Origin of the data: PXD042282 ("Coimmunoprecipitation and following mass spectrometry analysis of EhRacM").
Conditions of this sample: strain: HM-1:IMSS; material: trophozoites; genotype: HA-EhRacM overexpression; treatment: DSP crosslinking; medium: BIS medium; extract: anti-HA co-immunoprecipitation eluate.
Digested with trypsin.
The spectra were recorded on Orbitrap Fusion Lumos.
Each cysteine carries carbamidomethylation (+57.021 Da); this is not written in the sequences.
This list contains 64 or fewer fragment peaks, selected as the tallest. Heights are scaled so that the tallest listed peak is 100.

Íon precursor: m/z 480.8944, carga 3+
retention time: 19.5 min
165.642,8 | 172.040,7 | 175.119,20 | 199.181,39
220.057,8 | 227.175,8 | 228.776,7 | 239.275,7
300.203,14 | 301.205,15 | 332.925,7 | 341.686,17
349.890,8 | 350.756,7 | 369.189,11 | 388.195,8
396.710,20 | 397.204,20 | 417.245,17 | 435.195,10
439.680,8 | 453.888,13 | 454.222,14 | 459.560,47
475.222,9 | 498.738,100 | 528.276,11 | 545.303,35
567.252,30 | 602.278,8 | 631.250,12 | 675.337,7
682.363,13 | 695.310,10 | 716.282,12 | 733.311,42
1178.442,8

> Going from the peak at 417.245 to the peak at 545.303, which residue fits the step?
The peaks are 128.058 apart, matching glutamine (Q) with residue mass 128.059.

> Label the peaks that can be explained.
175.119 = y1, 417.245 = y3, 545.303 = y4, 682.363 = y5, 341.686 = y5^2+, 369.189 = b3, 631.250 = b5, 528.276 = y4-NH3, 396.710 = y6-H2O^2+, 397.204 = y6-NH3^2+, 454.222 = y7-H2O^2+, 567.252 = b5-CH4SO, 695.310 = b6-CH4SO, 439.680 = b7-H2O^2+, 459.560 = precursor-CH4SO^3+, 475.222 = precursor-NH3^3+

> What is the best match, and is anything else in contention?
RPDM(ox)DQHQLER
How sure: 99%
Other candidates: none

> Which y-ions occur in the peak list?
y1, y3, y4 and y5.

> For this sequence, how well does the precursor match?
Error +2.6 ppm vs. calculated m/z 480.8931.

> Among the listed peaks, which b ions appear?
b3 and b5.